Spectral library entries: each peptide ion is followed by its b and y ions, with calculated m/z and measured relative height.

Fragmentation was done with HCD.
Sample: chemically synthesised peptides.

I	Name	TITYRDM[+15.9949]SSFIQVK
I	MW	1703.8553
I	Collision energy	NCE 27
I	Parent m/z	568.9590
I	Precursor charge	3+
mz         Int.       ion
================================
147.1128   30         y1
215.1390   120        b2
246.1812   20         y2
374.2398   10         y3
613.8135   10         y10(2+)
634.3923   10         y5
695.3452   80         y11(2+)
745.8690   999        y12(2+)
802.4111   20         y13(2+)

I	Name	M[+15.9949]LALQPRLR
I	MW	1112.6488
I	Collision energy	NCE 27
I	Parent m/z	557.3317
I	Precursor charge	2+
mz         Int.       ion
================================
175.1190   999        y1
261.1267   849        b2
288.2030   220        y2
332.1638   759        b3
335.2114   90         y5(2+)
391.7534   140        y6(2+)
427.2720   350        y7(2+)
445.2479   310        b4
483.8140   200        y8(2+)
541.3569   879        y4
573.3065   260        b5
782.4995   260        y6
826.4604   120        b7
853.5366   320        y7
939.5444   390        b8

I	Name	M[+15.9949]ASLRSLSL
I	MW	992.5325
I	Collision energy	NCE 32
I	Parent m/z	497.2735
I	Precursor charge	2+
mz         Int.       ion
================================
132.1019   280        y1
219.0798   330        b2
219.1339   400        y2
306.1118   40         b3
331.6682   60         b6(2+)
388.2102   30         b7(2+)
431.7262   50         b8(2+)
575.3511   130        y5
688.4352   290        y6
775.4672   999        y7
846.5043   340        y8
862.4451   170        b8

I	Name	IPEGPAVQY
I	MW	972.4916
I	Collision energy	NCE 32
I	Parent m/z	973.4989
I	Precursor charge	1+
mz         Int.       ion
================================
211.1441   230        b2
310.1397   529        y2
340.1867   130        b3
397.2082   140        b4
409.2082   110        y3
565.2980   559        b6
577.2980   509        y5
634.3195   480        y6
664.3665   999        b7
792.4250   430        b8
860.4149   579        y8